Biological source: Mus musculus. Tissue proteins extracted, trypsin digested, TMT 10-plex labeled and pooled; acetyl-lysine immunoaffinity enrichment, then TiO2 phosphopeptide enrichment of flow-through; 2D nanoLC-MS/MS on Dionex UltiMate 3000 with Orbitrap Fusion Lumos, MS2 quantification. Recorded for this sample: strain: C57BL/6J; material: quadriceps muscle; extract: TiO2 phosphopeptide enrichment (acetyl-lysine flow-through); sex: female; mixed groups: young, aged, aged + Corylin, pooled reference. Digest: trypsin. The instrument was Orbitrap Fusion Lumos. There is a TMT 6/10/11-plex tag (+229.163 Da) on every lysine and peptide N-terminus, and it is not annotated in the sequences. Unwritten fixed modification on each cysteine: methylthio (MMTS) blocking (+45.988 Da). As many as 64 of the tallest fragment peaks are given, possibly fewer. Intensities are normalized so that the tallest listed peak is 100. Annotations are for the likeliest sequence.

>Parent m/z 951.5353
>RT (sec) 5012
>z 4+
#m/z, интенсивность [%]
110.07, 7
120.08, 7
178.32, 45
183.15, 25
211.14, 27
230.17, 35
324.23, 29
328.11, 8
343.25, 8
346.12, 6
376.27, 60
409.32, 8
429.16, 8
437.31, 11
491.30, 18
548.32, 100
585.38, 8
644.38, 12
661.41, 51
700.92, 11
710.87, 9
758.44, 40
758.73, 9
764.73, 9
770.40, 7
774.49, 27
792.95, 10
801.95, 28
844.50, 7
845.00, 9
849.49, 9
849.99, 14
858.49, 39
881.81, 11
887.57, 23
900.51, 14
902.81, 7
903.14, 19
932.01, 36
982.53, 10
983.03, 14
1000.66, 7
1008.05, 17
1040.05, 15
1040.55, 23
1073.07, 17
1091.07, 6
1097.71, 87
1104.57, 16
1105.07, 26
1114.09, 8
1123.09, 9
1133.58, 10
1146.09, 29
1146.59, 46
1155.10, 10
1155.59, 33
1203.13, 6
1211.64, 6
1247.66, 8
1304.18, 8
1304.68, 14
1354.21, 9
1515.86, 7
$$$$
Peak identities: 376.27 -> y1; 491.30 -> y2; 548.32 -> y3; 661.41 -> y4; 774.49 -> y5; 887.57 -> y6; 1000.66 -> y7; 1097.71 -> y8; 343.25 -> b1; 585.38 -> b3; 644.38 -> b7++; 700.92 -> b8++; 1515.86 -> b9; 758.44 -> b9++; 801.95 -> b10++; 858.49 -> b11++; 932.01 -> b12++; 982.53 -> b13++; 1040.05 -> b14++; 1104.57 -> b15++; 1155.10 -> b16++; 1211.64 -> b17++; 1304.18 -> b19++; 792.95 -> b10-H2O++; 849.49 -> b11-H2O++; 1146.09 -> b16-H2O++; 1146.59 -> b16-NH3++; 1203.13 -> b17-NH3++; 183.15 -> internal PI-CO; 211.14 -> internal PI; 324.23 -> internal PIL; 328.11 -> internal TDE-H2O; 346.12 -> internal TDE; 437.31 -> internal PILI; 230.17 -> tag ion; 849.99 -> b11-H2O++ isotope; 983.03 -> b13++ isotope; 1040.55 -> b14++ isotope; 1105.07 -> b15++ isotope; 1304.68 -> b19++ isotope
Best candidate: LLESKEELDSLM[Oxidation]TDETIANVPILILGN[Deamidated]K
Est. probability: 0.99
Modifications: oxidation on M12 and deamidation on N27 | Theoretical neutral mass: 3802.1146 Da | Cleavages seen: 22 of 27 | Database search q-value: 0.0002 | Taxon: Mus musculus | Observed mass: 3802.112 Da